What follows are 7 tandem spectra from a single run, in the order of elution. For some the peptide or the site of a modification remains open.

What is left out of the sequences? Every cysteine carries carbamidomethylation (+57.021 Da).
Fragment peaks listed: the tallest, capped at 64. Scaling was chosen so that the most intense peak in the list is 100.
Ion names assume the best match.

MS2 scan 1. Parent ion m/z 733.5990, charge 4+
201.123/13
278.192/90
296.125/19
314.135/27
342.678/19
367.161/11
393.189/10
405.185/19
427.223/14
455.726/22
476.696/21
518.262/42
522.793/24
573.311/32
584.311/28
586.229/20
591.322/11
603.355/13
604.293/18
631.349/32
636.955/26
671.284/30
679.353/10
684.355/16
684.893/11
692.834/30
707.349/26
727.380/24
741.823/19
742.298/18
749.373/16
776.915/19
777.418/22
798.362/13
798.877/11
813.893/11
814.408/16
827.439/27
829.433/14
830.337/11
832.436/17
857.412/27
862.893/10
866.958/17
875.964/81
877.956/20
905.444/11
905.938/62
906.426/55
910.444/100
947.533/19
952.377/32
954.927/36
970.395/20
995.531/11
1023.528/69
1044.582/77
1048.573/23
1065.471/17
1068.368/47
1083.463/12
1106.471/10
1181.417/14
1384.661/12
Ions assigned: {"278.192": "y2", "296.125": "PSE-H2O internal", "314.135": "PSE internal", "342.678": "b7²⁺", "393.189": "b4", "427.223": "EIPS internal", "455.726": "b9²⁺", "518.262": "PPPPE internal", "573.311": "y5-H3PO4", "631.349": "PPPPEI internal", "636.955": "y16³⁺", "671.284": "y5", "684.355": "b7", "692.834": "y12-H3PO4²⁺", "741.823": "y12²⁺", "749.373": "y13-H3PO4²⁺", "798.362": "y13²⁺", "813.893": "y14-H3PO4²⁺", "857.412": "y15-H3PO4²⁺", "862.893": "y14²⁺", "905.938": "y16-H3PO4²⁺", "910.444": "b9", "954.927": "y16²⁺", "995.531": "a10", "1023.528": "b10", "1384.661": "y12-H3PO4"}
Suggested sequence: TPGHPPPPEIPSELGACDFEK[+4.0251]PES[+79.9663]PR[+6.0201] [0.90]

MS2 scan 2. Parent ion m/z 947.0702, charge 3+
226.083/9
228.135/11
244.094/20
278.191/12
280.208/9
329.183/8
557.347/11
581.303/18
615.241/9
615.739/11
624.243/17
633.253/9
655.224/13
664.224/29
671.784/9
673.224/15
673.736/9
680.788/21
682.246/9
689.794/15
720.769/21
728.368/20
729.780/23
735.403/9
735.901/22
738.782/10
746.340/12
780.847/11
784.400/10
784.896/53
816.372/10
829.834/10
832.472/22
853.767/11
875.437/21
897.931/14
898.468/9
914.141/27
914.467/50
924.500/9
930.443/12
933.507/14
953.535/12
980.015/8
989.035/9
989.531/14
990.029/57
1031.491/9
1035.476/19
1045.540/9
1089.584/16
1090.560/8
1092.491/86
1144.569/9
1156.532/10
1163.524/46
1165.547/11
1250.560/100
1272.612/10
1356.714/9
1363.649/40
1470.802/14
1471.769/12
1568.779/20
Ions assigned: {"280.208": "y2", "329.183": "LSAG internal", "581.303": "y5", "633.253": "b12-H3PO4²⁺", "673.736": "b12-NH3²⁺", "682.246": "b12²⁺", "689.794": "b13-H3PO4²⁺", "728.368": "y6", "729.780": "b13-H2O²⁺", "738.782": "b13²⁺", "746.340": "b14-H3PO4²⁺", "829.834": "b15-H2O²⁺", "875.437": "y7", "1035.476": "y8", "1092.491": "y9", "1163.524": "y10", "1250.560": "y11", "1363.649": "y12"}
Suggested sequence: ECDR[+6.0201]S[+79.9663]HSGSSSSLLSAGCFFGDEVR[+6.0201] [0.35]; else ECDR[+6.0201]SHS[+79.9663]GSSSSLLSAGCFFGDEVR[+6.0201] [0.20]; else ECDR[+6.0201]SHSGS[+79.9663]SSSLLSAGCFFGDEVR[+6.0201] [0.10]; else ECDR[+6.0201]SHSGSS[+79.9663]SSLLSAGCFFGDEVR[+6.0201] [0.10]
Positional isomers that this scan does not fully resolve.

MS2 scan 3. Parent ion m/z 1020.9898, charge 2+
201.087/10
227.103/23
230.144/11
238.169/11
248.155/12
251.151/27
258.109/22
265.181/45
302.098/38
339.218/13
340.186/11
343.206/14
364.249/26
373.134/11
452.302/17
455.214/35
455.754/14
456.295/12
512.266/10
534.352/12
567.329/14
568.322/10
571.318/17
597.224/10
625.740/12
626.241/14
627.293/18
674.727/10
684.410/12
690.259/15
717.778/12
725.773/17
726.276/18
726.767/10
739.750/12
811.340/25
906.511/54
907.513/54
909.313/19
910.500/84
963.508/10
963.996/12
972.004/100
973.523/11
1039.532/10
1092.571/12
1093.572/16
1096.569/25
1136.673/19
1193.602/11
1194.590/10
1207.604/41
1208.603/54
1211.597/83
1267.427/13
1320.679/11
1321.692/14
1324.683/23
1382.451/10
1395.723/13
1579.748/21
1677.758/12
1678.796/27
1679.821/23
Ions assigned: {"248.155": "y2-NH3", "265.181": "y2", "364.249": "y3", "534.352": "y5", "972.004": "prec-H3PO4²⁺", "1136.673": "y10", "1579.748": "b15-H3PO4", "1677.758": "b15", "1678.796": "b16-H3PO4"}
Suggested sequence: S[+79.9663]SLGDMFSPIR[+6.0201]DDAVVNK[+4.0251] [0.35]

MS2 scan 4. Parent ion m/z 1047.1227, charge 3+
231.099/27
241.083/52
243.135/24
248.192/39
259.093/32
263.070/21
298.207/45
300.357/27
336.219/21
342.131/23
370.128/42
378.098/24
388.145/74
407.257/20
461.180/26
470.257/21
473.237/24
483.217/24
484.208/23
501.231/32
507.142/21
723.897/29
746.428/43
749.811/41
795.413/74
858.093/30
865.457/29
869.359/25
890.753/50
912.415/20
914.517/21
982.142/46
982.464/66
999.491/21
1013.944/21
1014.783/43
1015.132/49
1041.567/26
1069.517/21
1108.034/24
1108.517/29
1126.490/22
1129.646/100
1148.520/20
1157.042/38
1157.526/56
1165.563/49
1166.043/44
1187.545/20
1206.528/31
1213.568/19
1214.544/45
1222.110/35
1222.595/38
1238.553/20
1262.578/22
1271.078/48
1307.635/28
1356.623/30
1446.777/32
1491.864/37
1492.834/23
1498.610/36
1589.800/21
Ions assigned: {"336.219": "y3", "388.145": "b4", "407.257": "y4", "473.237": "a5", "483.217": "b5-H2O", "484.208": "b5-NH3", "501.231": "b5", "865.457": "y8", "982.464": "y19²⁺", "1214.544": "y23-H3PO4²⁺", "1271.078": "y24-H3PO4²⁺"}
Suggested sequence: DSQGLLDS[+79.9663]S[+79.9663]LMASGTASR[+6.0201]SEDEESLAGQK[+4.0251] [0.15]; else DSQGLLDSSLMASGTAS[+79.9663]R[+6.0201]S[+79.9663]EDEESLAGQK[+4.0251] [0.15]; else DSQGLLDSSLMAS[+79.9663]GTASR[+6.0201]S[+79.9663]EDEESLAGQK[+4.0251] [0.10]; else DSQGLLDSSLMAS[+79.9663]GTAS[+79.9663]R[+6.0201]SEDEESLAGQK[+4.0251] [0.10]
Positional isomers that this scan does not fully resolve.

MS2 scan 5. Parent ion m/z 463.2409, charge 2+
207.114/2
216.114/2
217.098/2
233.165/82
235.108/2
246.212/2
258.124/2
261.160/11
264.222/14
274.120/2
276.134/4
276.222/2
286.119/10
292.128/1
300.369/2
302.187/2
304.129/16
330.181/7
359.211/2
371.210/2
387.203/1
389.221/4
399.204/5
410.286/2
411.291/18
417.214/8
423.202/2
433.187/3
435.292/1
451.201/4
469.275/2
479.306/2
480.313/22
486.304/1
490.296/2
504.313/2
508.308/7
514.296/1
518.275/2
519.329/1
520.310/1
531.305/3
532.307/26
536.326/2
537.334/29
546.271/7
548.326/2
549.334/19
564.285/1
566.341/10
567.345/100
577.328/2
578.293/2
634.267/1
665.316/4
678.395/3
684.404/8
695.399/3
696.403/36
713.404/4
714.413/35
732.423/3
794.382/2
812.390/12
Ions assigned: {"207.114": "FS-CO internal", "217.098": "FS-H2O internal", "233.165": "a2", "235.108": "FS internal", "246.212": "y2-H2O", "261.160": "b2", "264.222": "y2", "330.181": "b3-H2O", "411.291": "y3", "417.214": "b4-H3PO4", "480.313": "y4-H3PO4", "564.285": "b5-H3PO4", "567.345": "y5-H3PO4", "578.293": "y4", "665.316": "y5", "714.413": "y6-H3PO4", "794.382": "y6-H2O", "812.390": "y6"}
Suggested sequence: LFSS[+79.9663]FLK[+4.0251] [0.95]

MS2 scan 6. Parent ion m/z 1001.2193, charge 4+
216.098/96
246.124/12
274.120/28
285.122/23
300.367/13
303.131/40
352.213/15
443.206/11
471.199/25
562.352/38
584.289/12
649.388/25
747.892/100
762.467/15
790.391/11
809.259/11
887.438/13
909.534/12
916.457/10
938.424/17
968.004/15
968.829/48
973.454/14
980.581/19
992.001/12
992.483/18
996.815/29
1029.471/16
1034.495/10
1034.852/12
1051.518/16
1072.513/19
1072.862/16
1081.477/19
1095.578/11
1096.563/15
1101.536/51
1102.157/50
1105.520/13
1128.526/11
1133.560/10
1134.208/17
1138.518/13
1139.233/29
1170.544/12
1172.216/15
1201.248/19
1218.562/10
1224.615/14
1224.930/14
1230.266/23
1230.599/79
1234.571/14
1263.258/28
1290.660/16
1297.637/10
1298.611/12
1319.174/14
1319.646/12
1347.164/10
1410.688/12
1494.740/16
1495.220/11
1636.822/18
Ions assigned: {"216.098": "b2", "285.122": "b3-H2O", "303.131": "b3", "352.213": "y3", "471.199": "b4-H2O", "562.352": "y5", "584.289": "b5-H2O", "649.388": "y6", "762.467": "y7", "887.438": "y16²⁺", "909.534": "y8", "916.457": "b8", "980.581": "y9", "1029.471": "y28³⁺", "1051.518": "y20-H3PO4²⁺", "1134.208": "y31³⁺", "1298.611": "y24-H3PO4²⁺", "1494.740": "y28-H3PO4²⁺", "1636.822": "y15"}
Suggested sequence: SQSWLSNIGPTHHEIDTAS[+79.9663]SHGPQMQDAFLSPLSNK[+4.0251] [0.35]; else SQSWLSNIGPTHHEIDT[+79.9663]ASSHGPQMQDAFLSPLSNK[+4.0251] [0.30]; else SQSWLSNIGPTHHEIDTASS[+79.9663]HGPQMQDAFLSPLSNK[+4.0251] [0.20]
Positional isomers that this scan does not fully resolve.

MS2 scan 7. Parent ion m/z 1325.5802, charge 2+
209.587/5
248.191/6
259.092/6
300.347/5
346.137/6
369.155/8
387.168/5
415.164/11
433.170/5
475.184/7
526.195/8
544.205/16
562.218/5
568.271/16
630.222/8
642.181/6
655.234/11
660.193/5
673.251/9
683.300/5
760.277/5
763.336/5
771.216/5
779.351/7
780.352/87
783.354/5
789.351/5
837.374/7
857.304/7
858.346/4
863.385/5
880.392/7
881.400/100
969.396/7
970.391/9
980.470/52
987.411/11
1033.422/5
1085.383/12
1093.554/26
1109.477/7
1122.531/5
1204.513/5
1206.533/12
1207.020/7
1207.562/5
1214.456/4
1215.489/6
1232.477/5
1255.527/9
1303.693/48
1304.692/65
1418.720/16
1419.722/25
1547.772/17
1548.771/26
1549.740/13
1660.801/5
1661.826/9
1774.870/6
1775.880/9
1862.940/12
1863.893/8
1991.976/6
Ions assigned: {"259.092": "EE internal", "433.170": "b4-H3PO4", "562.218": "b5-H3PO4", "568.271": "y4", "630.222": "PDCQE internal", "642.181": "b5-H2O", "660.193": "b5", "683.300": "y5", "780.352": "y6", "863.385": "y7-H2O", "881.400": "y7", "980.470": "y8", "1085.383": "b9-H2O", "1093.554": "y9", "1303.693": "y11", "1304.692": "y11+i", "1418.720": "y12", "1419.722": "y12+i", "1547.772": "y13", "1548.771": "y13+i"}
Suggested sequence: ESS[+79.9663]FEESNIEDPLIVTPDCQEK[+4.0251] [0.55]; else ES[+79.9663]SFEESNIEDPLIVTPDCQEK[+4.0251] [0.40]
Positional isomers that this scan does not fully resolve.

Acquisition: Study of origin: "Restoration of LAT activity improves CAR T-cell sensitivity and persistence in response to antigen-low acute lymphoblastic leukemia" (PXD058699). Material from Homo sapiens was analysed. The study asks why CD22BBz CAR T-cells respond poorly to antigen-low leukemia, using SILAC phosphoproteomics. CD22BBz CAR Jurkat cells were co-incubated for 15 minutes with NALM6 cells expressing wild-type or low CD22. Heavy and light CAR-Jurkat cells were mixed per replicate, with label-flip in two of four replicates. The sample: strain: Jurkat (CD22BBz CAR clone) co-incubated with NALM6; material: cells; time: 15 min co-incubation; extract: phosphopeptides (TiO2 and Fe-NTA enrichment); fraction: high pH fraction 11. Proteolysis: trypsin. The fragmentation method was HCD, and the measurements were made on Q Exactive HF-X.